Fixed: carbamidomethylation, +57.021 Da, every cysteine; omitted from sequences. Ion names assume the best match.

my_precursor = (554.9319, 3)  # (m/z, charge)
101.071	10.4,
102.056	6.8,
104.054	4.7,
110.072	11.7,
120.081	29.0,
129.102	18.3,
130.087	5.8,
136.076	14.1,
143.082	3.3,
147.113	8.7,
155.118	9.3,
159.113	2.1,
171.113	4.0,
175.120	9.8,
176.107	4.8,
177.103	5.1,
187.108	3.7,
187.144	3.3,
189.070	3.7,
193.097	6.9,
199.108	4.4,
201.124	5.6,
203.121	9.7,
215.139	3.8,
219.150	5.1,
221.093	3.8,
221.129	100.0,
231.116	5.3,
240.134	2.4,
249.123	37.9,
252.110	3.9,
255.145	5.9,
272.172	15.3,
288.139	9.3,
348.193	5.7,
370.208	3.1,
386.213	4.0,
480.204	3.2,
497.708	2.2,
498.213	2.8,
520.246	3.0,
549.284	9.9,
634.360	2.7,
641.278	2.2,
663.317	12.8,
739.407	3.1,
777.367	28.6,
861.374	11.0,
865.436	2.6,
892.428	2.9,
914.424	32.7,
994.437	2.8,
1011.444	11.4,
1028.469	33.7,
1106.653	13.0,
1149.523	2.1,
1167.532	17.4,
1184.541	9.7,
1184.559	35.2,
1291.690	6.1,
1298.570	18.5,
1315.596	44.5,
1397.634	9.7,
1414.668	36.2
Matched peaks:
mz,ion
175.120,y1+ +R
272.172,y2+ +P
386.213,y3+ +N
549.284,y4+ +Y
663.317,y5+ +N
777.367,y6+ +N
914.424,y7+ +H
1028.469,y8+ +N
1184.559,y10+ +GV
1315.596,y11+ +M
1414.668,y12+ +V
249.123,b2+ +TF
348.193,b3+ +V
255.145,y2-NH3+
1011.444,y8-NH3+
1167.532,y10-NH3+
1298.570,y11-NH3+
1397.634,y12-NH3+
231.116,b2-H2O+
221.129,a2+
189.070,internal-MG
252.110,internal-NH
288.139,internal-VMG
104.054,immonium M
110.072,immonium H
120.081,immonium F
136.076,immonium Y
Possible peptides:
- TFVMGVNHNNYNPR [99%]
Elemental formula: C72H107N23O21S | Calculated mass: 1661.7733 Da | Precursor error: +0.4 ppm | Cleavages seen: 11 of 13 | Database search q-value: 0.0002 | From protein: Glyceraldehyde-3-phosphate dehydrogenase, glycosomal (P22512) | Residues: 143-156 | Taxon: Trypanosoma brucei | Measured neutral mass: 1661.774 Da

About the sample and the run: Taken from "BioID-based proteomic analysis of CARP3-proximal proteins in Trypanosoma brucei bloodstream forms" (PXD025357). Taxonomy: Trypanosoma brucei. Conditions of this sample: material: cells; time: bloodstream form. The protease used was trypsin. Which instrument? Q Exactive. Charge deconvolution was applied to those fragments whose charge was readable.